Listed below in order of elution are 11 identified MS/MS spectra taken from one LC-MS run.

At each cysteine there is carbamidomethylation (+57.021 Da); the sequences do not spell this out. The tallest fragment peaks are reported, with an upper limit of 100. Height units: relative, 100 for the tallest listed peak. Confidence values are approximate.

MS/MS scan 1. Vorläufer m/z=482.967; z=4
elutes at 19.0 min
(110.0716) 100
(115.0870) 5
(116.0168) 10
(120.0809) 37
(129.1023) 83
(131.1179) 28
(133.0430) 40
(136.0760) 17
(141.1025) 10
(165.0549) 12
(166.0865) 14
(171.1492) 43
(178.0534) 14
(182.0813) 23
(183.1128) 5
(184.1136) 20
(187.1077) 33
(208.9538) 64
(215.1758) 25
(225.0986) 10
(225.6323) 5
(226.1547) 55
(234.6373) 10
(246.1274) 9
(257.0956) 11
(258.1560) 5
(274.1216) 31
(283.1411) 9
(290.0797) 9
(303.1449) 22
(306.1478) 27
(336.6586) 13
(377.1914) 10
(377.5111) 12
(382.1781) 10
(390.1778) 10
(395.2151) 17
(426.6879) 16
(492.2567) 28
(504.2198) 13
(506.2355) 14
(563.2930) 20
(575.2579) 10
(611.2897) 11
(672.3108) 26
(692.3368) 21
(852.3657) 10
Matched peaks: immonium H at 110.0716, immonium C(cam) at 133.0430, immonium F at 120.0809, b5^2+ at 306.1478, y6 at 672.3108, y2 at 303.1449, b3 at 395.2151, y1 at 166.0865, y4 at 504.2198, y6^2+ at 336.6586, b5 at 611.2897, y3 at 390.1778, y5 at 575.2579, int. PAN at 283.1411, b2 at 258.1560
Proposed peptides: {"RTHTDCTPKCPANSHF": "99%"}

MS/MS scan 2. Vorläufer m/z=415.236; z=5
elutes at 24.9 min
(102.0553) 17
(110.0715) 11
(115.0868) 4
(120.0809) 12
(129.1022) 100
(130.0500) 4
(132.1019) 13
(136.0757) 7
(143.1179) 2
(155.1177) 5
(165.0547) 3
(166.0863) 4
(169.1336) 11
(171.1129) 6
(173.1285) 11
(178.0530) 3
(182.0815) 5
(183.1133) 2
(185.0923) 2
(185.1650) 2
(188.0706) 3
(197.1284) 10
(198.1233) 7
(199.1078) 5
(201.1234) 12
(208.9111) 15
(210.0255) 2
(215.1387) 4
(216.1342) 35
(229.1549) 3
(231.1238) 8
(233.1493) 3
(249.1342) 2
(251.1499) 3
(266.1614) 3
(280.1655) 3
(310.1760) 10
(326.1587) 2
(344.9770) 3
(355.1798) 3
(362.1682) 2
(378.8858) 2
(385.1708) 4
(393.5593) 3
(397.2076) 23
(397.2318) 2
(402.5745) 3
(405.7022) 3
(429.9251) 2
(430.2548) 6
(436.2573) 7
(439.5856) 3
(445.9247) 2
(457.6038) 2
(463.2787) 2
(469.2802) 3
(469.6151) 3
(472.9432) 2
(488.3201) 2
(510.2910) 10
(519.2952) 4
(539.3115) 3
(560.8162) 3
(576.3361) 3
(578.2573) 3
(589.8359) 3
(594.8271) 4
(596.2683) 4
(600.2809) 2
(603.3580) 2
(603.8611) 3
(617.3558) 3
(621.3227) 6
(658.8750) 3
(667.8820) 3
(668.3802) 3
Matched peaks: y3 at 397.2076, immonium E at 102.0553, immonium H at 110.0715, y2 at 310.1760, y4 at 510.2910, immonium Y at 136.0757, y5-H2O at 621.3227, y1 at 182.0815, y3^2+ at 199.1078, b9^2+ at 519.2952, b12-H2O^2+ at 658.8750, b2 at 266.1614, b12^2+ isotope at 668.3802, b11^2+ at 617.3558, b12^2+ at 667.8820, b2-NH3 at 249.1342, b10^3+ at 378.8858
Proposed peptides: {"KHTVRAEKSPVTVEISKY": "99%"}

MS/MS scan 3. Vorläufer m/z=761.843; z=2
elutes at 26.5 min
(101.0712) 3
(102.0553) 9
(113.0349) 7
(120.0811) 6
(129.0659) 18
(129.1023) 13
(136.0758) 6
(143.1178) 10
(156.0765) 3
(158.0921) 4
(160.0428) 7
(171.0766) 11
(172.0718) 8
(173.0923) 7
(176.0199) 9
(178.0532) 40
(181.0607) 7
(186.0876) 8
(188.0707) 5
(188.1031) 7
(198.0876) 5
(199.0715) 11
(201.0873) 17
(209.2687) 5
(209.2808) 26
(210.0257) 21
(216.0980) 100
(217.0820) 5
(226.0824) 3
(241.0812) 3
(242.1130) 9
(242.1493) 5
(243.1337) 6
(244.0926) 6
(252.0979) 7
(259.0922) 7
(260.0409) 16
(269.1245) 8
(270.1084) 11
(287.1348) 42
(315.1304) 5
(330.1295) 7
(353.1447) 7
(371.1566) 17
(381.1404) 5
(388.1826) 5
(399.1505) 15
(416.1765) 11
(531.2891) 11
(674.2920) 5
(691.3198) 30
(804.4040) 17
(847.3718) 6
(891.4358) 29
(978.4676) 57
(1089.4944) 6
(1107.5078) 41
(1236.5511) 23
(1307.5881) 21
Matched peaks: b2 at 216.0980, y8 at 978.4676, b3 at 287.1348, y9 at 1107.5078, y5 at 691.3198, y7 at 891.4358, y10 at 1236.5511, y11 at 1307.5881, int. AE at 201.0873, y6 at 804.4040, b4-NH3 at 399.1505, b2-NH3 at 199.0715, y4 at 531.2891, b4 at 416.1765, b3-NH3 at 270.1084, immonium E at 102.0553, int. NA at 186.0876, b3-H2O at 269.1245, a2 at 188.1031, int. AEE at 330.1295, int. EE at 259.0922, int. AE-CO at 173.0923, int. DQ at 244.0926, y2-NH3 at 243.1337, y9-H2O at 1089.4944, b2-H2O at 198.0876, int. NAE at 315.1304, y2-H2O at 242.1493, y5-NH3 at 674.2920, a4 at 388.1826, int. ES at 217.0820, int. NA-CO at 158.0921, immonium Q at 101.0712, int. EE-H2O at 241.0812
Proposed peptides: {"TNAEESSICRDQL": "99%"}

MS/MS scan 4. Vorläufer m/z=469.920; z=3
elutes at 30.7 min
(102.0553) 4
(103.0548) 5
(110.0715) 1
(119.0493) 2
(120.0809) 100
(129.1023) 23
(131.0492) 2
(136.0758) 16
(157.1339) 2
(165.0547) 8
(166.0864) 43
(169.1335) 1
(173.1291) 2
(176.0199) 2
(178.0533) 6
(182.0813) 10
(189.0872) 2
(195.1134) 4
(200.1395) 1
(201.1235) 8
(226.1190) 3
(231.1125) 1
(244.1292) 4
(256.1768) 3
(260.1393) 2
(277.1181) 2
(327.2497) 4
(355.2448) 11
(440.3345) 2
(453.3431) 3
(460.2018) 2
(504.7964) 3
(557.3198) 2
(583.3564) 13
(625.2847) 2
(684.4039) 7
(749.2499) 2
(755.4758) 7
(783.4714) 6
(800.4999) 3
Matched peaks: b2-NH3^2+ at 120.0809, y1 at 166.0864, b5 at 583.3564, b3 at 355.2448, int. TV at 201.1235, b6 at 684.4039, a7 at 755.4758, b7 at 783.4714, immonium E at 102.0553, a3 at 327.2497, int. KD at 244.1292, b9-H2O^2+ at 504.7964, b2 at 256.1768, int. TV-CO at 173.1291, y5 at 625.2847, b10^2+ at 557.3198, y2-H2O at 277.1181, int. KDSE at 460.2018
Proposed peptides: {"RVVLDTVKDSEF": "99%"}

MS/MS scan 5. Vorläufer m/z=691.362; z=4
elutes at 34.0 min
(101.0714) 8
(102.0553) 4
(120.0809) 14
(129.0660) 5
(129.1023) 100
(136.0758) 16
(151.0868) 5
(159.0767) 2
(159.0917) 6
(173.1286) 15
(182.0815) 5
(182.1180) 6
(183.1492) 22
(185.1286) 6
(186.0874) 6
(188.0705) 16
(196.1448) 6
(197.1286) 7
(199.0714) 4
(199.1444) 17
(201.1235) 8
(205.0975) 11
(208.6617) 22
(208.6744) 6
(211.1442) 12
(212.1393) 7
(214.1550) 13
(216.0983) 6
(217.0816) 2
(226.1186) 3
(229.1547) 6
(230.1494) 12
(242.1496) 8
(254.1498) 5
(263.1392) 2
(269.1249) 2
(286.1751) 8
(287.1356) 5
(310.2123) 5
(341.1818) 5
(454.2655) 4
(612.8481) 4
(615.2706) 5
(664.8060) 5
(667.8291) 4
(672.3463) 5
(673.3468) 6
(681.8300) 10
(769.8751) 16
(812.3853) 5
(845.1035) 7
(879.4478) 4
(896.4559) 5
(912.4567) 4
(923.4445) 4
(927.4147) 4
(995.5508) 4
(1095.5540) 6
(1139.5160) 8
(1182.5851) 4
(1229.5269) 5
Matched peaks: y12^2+ at 769.8751, immonium Y at 136.0758, b2 at 230.1494, y1 at 205.0975, immonium Q at 101.0714, y21^3+ at 845.1035, b2-H2O at 212.1393, immonium W at 159.0917, y10^2+ at 664.8060, y9^2+ at 615.2706, y9 at 1229.5269, y5 at 812.3853, y15^2+ at 912.4567, y6 at 927.4147, b11^2+ at 612.8481
Proposed peptides: {"KTPDKLQQATLPIVSNTDCRKYW": "90%"}

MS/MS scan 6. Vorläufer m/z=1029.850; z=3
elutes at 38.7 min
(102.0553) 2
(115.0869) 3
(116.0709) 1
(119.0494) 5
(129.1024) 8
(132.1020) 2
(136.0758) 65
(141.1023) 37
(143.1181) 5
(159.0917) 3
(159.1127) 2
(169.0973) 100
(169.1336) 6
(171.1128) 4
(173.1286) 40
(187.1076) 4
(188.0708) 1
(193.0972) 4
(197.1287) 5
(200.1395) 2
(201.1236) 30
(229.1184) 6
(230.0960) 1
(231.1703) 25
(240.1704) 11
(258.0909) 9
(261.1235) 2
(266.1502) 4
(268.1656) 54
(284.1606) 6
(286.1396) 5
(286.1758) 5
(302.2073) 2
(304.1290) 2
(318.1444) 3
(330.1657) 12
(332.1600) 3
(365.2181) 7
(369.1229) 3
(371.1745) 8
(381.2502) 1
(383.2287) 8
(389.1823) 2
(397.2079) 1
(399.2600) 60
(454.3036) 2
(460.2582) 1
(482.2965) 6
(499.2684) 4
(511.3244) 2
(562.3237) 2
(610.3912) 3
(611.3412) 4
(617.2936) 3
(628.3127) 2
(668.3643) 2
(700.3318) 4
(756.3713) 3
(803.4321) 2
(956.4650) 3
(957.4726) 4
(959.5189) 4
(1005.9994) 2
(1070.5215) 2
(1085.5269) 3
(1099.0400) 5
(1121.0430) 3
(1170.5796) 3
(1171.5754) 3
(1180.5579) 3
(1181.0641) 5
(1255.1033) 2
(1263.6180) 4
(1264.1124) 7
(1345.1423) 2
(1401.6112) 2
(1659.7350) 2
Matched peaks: immonium Y at 136.0758, y4 at 399.2600, int. PAV at 268.1656, a2 at 173.1286, b2 at 201.1236, y2 at 231.1703, b3 at 330.1657, int. PVSV at 383.2287, int. PCI at 371.1745, b23^2+ isotope at 1264.1124, int. PVS at 284.1606, int. PVSVV at 482.2965, int. VEG at 286.1396, int. VSV at 286.1758, int. PVSVVE at 611.3412, int. PCIK at 499.2684, int. PVS-H2O at 266.1502, b8 at 957.4726, b23^2+ at 1263.6180, b6 at 700.3318, b9 at 1085.5269, int. GYP at 318.1444, b20^2+ at 1121.0430, int. PCIKEQ at 756.3713, int. YPA at 332.1600, b21^2+ at 1170.5796, immonium E at 102.0553, y3 at 302.2073, int. GYPA at 389.1823, b24^2+ at 1345.1423, b14 at 1659.7350, int. PCIKE at 628.3127, b23-NH3^2+ at 1255.1033, y1 at 132.1020, y5 at 562.3237, y4-H2O at 381.2502
Proposed peptides: {"TVEPCIKEQGCDLEAKPVSVVEGYPAVL": "90%"}

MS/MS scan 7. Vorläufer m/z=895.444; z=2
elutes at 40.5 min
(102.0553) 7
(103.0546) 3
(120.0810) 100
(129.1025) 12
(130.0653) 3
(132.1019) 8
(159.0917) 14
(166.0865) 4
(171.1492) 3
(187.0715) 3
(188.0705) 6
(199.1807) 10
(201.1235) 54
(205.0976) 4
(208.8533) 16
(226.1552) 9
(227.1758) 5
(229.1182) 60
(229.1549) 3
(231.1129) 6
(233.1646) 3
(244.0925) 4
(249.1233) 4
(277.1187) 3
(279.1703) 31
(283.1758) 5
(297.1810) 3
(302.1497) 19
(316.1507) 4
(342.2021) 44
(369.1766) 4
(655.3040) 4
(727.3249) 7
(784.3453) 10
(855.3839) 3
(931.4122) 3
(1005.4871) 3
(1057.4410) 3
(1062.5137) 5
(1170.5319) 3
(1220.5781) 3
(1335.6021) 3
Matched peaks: immonium F at 120.0810, b2 at 229.1182, a2 at 201.1235, b3 at 342.2021, y2 at 279.1703, int. LI-CO at 199.1807, int. PK at 226.1552, y1 at 132.1019, immonium E at 102.0553, int. PKENEE at 727.3249, int. LI at 227.1758, y9 at 1062.5137, int. GPK at 283.1758, int. EN at 244.0925, int. EF-CO at 249.1233, int. IDS at 316.1507, int. EF at 277.1187, y11 at 1220.5781, y8 at 1005.4871, y12 at 1335.6021
Proposed peptides: {"DLIIDSAGPKENEEFL": "99%"}

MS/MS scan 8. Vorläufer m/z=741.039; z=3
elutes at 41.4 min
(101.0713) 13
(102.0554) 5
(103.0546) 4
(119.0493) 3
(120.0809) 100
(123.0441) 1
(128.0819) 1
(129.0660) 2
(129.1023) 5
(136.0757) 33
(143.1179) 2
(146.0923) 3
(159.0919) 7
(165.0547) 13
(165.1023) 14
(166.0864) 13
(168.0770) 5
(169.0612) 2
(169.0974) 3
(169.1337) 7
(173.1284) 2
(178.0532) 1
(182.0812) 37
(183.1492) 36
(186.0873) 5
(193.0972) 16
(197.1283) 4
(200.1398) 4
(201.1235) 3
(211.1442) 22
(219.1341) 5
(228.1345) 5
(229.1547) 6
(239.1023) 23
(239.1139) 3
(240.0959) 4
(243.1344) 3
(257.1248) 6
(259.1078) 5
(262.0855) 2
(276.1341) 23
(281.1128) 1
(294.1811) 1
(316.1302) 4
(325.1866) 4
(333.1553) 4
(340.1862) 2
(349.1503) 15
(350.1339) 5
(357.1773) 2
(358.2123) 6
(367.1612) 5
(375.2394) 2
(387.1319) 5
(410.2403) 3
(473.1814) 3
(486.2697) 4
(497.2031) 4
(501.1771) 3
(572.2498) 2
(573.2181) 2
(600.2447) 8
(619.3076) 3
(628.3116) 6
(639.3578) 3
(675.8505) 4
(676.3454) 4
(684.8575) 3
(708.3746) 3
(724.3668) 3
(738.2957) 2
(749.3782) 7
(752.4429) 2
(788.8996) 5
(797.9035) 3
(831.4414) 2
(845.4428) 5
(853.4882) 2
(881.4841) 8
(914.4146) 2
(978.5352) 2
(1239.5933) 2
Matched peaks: immonium F at 120.0809, y1 at 182.0812, int. PI-CO at 183.1492, immonium Y at 136.0757, int. FQ at 276.1341, y2 at 239.1023, int. PI at 211.1442, y3-H2O at 349.1503, a1 at 101.0713, b5-NH3 at 600.2447, b13^2+ at 749.3782, b2 at 257.1248, b11^2+ at 628.3116, int. PIF at 358.2123, y3 at 367.1612, int. QG at 186.0873, b15-H2O^2+ at 845.4428, int. IN at 228.1345, y3-NH3 at 350.1339, b14-H2O^2+ at 788.8996, immonium E at 102.0554, b3-NH3 at 387.1319, int. FQG at 333.1553, y4-NH3 at 497.2031, int. IN-CO at 200.1398, int. PIFQ at 486.2697, b12-NH3^2+ at 676.3454, b2-NH3 at 240.0959, int. PIN at 325.1866, b12-H2O^2+ at 675.8505, b4-NH3 at 501.1771, b12^2+ at 684.8575, b11-H2O^2+ at 619.3076, int. LE at 243.1344, b2-H2O at 239.1139, y6 at 724.3668, b14^2+ at 797.9035, int. NLE at 357.1773, b8-NH3 at 914.4146, int. M(+15.99)N at 262.0855, int. LEP at 340.1862
Proposed peptides: {"QQM(+15.99)NVGTRPINLEPIFQGY": "90%"}

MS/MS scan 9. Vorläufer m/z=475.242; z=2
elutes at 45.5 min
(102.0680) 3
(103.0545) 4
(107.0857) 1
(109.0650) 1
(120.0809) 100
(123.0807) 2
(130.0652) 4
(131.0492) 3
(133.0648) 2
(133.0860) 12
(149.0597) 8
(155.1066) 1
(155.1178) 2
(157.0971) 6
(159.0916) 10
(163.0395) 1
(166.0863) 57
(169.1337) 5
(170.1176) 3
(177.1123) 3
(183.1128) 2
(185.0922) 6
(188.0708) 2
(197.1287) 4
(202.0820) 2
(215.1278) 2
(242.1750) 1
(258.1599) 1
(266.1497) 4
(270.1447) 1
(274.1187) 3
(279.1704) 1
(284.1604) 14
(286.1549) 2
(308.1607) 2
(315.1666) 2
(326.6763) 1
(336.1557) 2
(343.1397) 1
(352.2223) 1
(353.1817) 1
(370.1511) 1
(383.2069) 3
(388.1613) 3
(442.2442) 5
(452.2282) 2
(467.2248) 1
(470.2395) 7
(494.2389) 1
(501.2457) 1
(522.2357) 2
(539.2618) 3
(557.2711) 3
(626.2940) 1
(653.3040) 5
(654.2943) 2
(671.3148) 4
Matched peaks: immonium F at 120.0809, y1 at 166.0863, b3 at 284.1604, immonium W at 159.0916, b4 at 470.2395, b2 at 185.0922, a2 at 157.0971, a4 at 442.2442, int. PV-CO at 169.1337, b6-H2O at 653.3040, int. PV at 197.1287, b6 at 671.3148, b3-H2O at 266.1497, int. WSN at 388.1613, b5-H2O at 539.2618, int. PVW at 383.2069, b5 at 557.2711, int. WS at 274.1187, int. SN at 202.0820, b4-H2O at 452.2282, b6-NH3 at 654.2943, int. VW at 286.1549, int. SNI at 315.1666, y2 at 279.1704, int. VW-CO at 258.1599, int. WSNI at 501.2457, int. WSN-H2O at 370.1511
Proposed peptides: {"SPVWSNIF": "95%"}

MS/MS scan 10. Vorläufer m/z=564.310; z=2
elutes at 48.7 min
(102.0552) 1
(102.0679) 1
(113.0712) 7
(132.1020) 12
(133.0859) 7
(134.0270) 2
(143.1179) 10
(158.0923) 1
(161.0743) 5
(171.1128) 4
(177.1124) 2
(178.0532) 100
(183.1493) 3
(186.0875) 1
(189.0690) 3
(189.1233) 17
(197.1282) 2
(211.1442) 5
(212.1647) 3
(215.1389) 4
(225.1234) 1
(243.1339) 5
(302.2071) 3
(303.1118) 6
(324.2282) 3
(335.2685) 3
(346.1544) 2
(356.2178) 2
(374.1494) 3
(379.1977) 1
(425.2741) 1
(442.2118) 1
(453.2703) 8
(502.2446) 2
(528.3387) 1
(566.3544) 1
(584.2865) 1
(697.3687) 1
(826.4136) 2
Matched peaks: y2 at 189.1233, y1 at 132.1020, int. PLLE at 453.2703, b3 at 303.1118, a2 at 161.0743, y2-H2O at 171.1128, int. PLL at 324.2282, b2 at 189.0690, y3 at 302.2071, b4 at 374.1494, int. LLE at 356.2178, b8 at 826.4136, a4 at 346.1544, int. PLLEI at 566.3544, immonium E at 102.0552, b7 at 697.3687, b6 at 584.2865
Proposed peptides: {"GMNAPLLEIGL": "99%"}

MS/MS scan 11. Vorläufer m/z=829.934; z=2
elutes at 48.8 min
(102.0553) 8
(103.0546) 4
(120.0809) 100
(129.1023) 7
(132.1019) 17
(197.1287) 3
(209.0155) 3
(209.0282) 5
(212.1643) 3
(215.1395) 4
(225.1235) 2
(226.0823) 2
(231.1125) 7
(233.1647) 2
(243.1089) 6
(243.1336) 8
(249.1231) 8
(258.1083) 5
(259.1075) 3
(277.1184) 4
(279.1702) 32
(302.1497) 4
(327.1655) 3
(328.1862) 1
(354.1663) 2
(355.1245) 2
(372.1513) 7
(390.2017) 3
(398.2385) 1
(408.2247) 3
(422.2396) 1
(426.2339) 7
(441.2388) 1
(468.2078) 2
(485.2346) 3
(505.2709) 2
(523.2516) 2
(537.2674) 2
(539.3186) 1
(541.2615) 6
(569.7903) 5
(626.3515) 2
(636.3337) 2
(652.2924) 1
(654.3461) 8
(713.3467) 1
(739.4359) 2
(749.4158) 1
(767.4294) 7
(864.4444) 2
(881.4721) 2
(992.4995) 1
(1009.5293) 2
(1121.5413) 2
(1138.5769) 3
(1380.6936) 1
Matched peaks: immonium F at 120.0809, y2 at 279.1702, y1 at 132.1019, int. EF-CO at 249.1231, b6 at 654.3461, immonium E at 102.0553, int. EI at 243.1336, int. NQE at 372.1513, b4 at 426.2339, b7 at 767.4294, int. NQ at 243.1089, b5 at 541.2615, b10^2+ at 569.7903, int. QE at 258.1083, int. EF at 277.1184, int. EI-CO at 215.1395, int. EF-H2O at 259.1075, b4-H2O at 408.2247, b3 at 327.1655, int. LNQE at 485.2346, b10 at 1138.5769, y3-H2O at 390.2017, a7 at 739.4359, b9^2+ at 505.2709, b8 at 881.4721, b6-H2O at 636.3337, a6 at 626.3515, int. EI-H2O at 225.1235, b10-NH3 at 1121.5413, b9 at 1009.5293, b5-H2O at 523.2516, b8-NH3 at 864.4444, a4 at 398.2385, int. VDL at 328.1862, b7-H2O at 749.4158, b12 at 1380.6936, b9-NH3 at 992.4995, b8^2+ at 441.2388
Proposed peptides: {"(-17.03)-QSKVDLLNQEIEFL": "99%"}

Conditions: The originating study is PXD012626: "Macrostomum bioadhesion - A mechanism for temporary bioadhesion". Origin (species): Macrostomum lignano. Recorded for this sample: strain: DV1; material: adhesive footprints. Digestion of the proteins employed chymotrypsin. Spectra from Q Exactive, fragmentation method HCD.